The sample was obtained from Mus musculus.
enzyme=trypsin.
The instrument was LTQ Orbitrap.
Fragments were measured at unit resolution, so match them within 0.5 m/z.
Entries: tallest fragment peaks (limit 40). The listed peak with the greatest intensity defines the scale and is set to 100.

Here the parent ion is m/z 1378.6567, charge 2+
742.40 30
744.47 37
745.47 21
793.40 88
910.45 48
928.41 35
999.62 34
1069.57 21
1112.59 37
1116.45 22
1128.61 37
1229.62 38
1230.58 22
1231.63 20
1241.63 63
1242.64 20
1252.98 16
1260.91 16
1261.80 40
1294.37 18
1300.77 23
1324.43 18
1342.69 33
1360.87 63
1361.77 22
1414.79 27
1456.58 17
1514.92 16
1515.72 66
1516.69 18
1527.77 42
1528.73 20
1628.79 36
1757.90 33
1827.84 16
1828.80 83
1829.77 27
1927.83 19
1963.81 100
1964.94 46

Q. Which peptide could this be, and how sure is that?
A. AYHEQLSVAEITNAC[+57.0215]FEPANQMVK[+6.0201]
Match probability: 0.99

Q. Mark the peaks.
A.
m/z 742.40: b6
m/z 793.40: y7
m/z 910.45: b8-H2O
m/z 928.41: b8
m/z 999.62: b9
m/z 1069.57: y9
m/z 1128.61: b10
m/z 1229.62: y10
m/z 1230.58: y10 13C
m/z 1241.63: b11
m/z 1242.64: b11 13C
m/z 1261.80: y22^2+
m/z 1300.77: y11
m/z 1342.69: b12
m/z 1414.79: y12
m/z 1456.58: b13
m/z 1515.72: y13
m/z 1516.69: y13 13C
m/z 1527.77: b14
m/z 1528.73: b14 13C
m/z 1628.79: y14
m/z 1757.90: y15
m/z 1828.80: y16
m/z 1829.77: y16 13C
m/z 1927.83: y17
m/z 1963.81: b17
m/z 1964.94: b17 13C

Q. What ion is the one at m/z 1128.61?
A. Peak m/z 1128.61 -> b10: the first 10 residues (AYHEQLSVAE), charge 1+.